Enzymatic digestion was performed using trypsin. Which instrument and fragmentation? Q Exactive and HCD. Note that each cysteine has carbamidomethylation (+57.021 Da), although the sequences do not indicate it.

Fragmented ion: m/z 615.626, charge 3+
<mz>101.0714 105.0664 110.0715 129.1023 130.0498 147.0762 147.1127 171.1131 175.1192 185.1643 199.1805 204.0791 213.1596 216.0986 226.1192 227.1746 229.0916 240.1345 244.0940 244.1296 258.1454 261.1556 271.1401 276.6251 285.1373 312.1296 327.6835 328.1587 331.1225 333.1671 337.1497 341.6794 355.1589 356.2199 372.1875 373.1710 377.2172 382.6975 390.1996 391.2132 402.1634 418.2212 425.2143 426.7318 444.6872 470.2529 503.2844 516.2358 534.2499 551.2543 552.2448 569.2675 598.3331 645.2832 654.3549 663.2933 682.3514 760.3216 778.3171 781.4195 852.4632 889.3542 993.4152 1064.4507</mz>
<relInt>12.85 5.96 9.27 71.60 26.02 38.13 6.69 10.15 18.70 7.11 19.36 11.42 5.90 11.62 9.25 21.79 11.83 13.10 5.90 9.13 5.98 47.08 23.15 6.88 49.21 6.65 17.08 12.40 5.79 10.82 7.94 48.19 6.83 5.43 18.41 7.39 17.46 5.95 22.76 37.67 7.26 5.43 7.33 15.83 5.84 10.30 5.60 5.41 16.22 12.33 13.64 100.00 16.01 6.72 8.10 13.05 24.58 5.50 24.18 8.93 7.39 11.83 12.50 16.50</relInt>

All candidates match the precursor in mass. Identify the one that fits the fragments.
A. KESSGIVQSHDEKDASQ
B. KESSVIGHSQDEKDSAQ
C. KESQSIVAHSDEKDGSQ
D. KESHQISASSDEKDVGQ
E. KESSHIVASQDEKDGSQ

E: KESSHIVASQDEKDGSQ. The b and y ions that match come to 2 for A, 2 for B, 5 for C, 2 for D and 16 for E.

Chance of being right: 99%
Marked peaks: imm Q (101.0714), imm H (110.0715), y(1)-NH3 (130.0498), y(1) (147.0762), internal-VA (171.1131), internal-IV-CO (185.1643), internal-IV (213.1596), y(2)-H2O (216.0986), b(2)-H2O (240.1345), internal-QD (244.0940), internal-KD (244.1296), b(2) (258.1454), b(5)-NH3(2+) (276.6251), b(5)(2+) (285.1373), internal-SSH (312.1296), internal-SQD (331.1225), b(6)-NH3(2+) (333.1671), b(6)(2+) (341.6794), internal-DEK-H2O (355.1589), internal-DEK (373.1710), b(7)-NH3(2+) (382.6975), b(7)(2+) (391.2132), internal-ASQD (402.1634), b(8)-NH3(2+) (418.2212), internal-SSHI (425.2143), b(8)(2+) (426.7318), y(8)-H2O(2+) (444.6872), b(9)(2+) (470.2529), y(5)-H2O (516.2358), y(5) (534.2499), b(5)-H2O (551.2543), b(5)-NH3 (552.2448), b(5) (569.2675), y(6)-H2O (645.2832), a(6) (654.3549), y(6) (663.2933), b(6) (682.3514), y(7) (778.3171), b(7) (781.4195), b(8) (852.4632), y(8)-NH3 (889.3542), y(9) (993.4152), y(10) (1064.4507)